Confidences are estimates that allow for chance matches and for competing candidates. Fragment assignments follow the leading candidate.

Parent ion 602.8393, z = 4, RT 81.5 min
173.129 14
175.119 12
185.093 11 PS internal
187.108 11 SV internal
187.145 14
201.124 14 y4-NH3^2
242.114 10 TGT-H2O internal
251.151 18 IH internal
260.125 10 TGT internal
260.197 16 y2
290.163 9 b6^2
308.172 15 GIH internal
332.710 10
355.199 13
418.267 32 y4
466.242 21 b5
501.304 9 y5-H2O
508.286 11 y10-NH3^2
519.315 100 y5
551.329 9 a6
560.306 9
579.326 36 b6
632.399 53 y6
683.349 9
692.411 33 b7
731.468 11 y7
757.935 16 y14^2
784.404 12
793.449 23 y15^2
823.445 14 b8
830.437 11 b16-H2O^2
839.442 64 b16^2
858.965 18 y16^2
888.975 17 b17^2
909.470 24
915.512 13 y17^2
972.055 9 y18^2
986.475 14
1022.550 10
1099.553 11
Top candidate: ASGIHLIMATQRPSVDVITGTIK (90%)
Molecular formula: C105H182N30O32S; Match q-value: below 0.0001; From protein: DNA translocase FtsK (Pden_2673, A1B5G6); Protein positions: 709-731; Protein's organism: Paracoccus denitrificans

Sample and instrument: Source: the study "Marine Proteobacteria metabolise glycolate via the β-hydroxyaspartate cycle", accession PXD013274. Origin (species): Paracoccus denitrificans PD1222. The study asks how marine Proteobacteria assimilate glyoxylate derived from glycolate, and proposes the β-hydroxyaspartate cycle. The proteome of Paracoccus denitrificans grown on glycolate was compared with growth on succinate, with four replicate cultures per carbon source. Recorded for this sample: strain: PD1222; material: cells; time: mid-exponential phase; extract: SDS lysate, tryptic peptides (SP3). Protein cleavage by trypsin. Measurements were performed with Q Exactive as the instrument.